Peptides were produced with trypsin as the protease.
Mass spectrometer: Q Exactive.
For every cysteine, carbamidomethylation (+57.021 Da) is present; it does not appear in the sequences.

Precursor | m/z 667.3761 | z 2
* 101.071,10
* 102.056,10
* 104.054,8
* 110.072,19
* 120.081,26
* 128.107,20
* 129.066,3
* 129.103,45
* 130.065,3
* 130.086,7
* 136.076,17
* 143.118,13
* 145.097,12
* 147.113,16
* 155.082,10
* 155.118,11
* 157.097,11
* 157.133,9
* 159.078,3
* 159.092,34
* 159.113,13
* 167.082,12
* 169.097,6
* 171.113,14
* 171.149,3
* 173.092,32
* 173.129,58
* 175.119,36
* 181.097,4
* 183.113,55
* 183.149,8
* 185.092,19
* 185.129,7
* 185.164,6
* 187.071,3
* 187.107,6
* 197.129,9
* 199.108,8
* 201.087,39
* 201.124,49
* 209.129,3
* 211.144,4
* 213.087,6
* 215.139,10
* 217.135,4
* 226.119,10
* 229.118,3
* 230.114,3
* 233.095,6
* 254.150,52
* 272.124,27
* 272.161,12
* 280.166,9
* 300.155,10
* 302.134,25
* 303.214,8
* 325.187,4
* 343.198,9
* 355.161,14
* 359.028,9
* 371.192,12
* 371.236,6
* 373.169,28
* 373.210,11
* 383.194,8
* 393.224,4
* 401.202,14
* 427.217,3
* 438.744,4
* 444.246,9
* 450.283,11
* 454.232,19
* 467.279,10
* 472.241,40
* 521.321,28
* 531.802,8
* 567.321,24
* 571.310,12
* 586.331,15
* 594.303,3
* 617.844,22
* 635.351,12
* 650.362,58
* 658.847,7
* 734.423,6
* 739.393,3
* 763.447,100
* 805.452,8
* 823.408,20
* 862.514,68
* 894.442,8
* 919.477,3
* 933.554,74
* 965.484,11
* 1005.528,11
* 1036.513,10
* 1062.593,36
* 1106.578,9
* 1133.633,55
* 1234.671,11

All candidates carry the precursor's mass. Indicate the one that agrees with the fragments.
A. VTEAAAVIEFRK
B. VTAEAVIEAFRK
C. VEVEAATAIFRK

B, VTAEAVIEAFRK.

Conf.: 99%
Fragment assignments: y6 (763.447), y8 (933.554), y7 (862.514), a2 (173.129), y5 (650.362), y10 (1133.633), b2-H2O (183.113), b3-H2O (254.150), b2 (201.124), y1-H2O (129.103), b5 (472.241), AE internal (201.087), y9 (1062.593), TA internal (173.092), y4 (521.321), AEA internal (272.124), Imm-F (120.081), TAE internal (302.134), y10++ (567.321), y11++ (617.844), b5-H2O (454.232), y1 (147.113), AV internal (171.113), b4 (401.202), AV-CO internal (143.118), AEAV internal (371.192), b6 (571.310), TA-CO internal (145.097), b3 (272.161), y3 (450.283), a4 (373.210), y11 (1234.671), Imm-E (102.056), y8++ (467.279), TA-H2O internal (155.082), EAV internal (300.155), a5 (444.246), b4-H2O (383.194), y9++ (531.802), y2 (303.214), y1-NH3 (130.086)